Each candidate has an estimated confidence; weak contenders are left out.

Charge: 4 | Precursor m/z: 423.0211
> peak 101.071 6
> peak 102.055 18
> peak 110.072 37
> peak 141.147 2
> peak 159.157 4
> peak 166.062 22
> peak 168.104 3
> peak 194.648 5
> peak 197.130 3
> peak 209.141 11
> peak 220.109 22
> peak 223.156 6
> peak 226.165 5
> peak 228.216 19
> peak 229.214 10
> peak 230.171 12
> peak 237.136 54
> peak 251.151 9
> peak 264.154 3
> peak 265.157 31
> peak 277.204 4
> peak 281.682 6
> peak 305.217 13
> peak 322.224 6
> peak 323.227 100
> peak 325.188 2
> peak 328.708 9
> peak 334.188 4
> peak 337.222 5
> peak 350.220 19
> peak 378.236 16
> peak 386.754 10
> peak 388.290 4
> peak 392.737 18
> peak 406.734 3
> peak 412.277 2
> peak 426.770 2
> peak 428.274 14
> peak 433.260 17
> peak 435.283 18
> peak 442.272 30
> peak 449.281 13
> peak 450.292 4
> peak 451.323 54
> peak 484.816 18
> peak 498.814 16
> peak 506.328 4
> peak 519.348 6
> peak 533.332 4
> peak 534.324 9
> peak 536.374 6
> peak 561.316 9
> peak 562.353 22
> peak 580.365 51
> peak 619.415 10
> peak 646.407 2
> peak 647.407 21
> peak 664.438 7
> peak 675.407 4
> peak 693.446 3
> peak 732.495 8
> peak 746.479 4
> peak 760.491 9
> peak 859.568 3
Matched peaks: 451.32 y(1)+ +K(tmtpro), 226.17 y(1)++, 580.37 y(2)+ +E, 693.45 y(3)+ +L, 442.27 b(5)++, 498.81 b(6)++ +L, 562.35 y(2)-H2O+, 281.68 y(2)-H2O++, 101.07 imm. Q, 102.06 imm. E, 110.07 imm. H, 305.22 intact tag
Call: (tmtpro)-VHLTQLLEK(tmtpro) [very high, 98%]
Modifications: a TMTpro tag on the N-terminus and a TMTpro tag on K9 | Chemical formula: C65[13C]14H135N15[15N]4O20 | Precursor mass error: +4.2 ppm | Explained intensity: 30% | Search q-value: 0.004 | From protein: Phytanoyl-CoA hydroxylase-interacting protein-like (Phyhipl, Q8BGT8) | Location: 163-171 | Protein's organism: Mus musculus | Measured neutral mass: 1688.055 Da | Order not shown by the fragments: V1-Q5

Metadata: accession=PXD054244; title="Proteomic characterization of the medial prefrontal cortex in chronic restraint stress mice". Taxonomy: Mus musculus. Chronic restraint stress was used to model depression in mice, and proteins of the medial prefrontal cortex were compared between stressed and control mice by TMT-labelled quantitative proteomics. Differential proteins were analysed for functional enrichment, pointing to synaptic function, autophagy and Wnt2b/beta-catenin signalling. Experimental condition: material: medial prefrontal cortex. Cleaved with trypsin. Spectrometer: Orbitrap Fusion Lumos.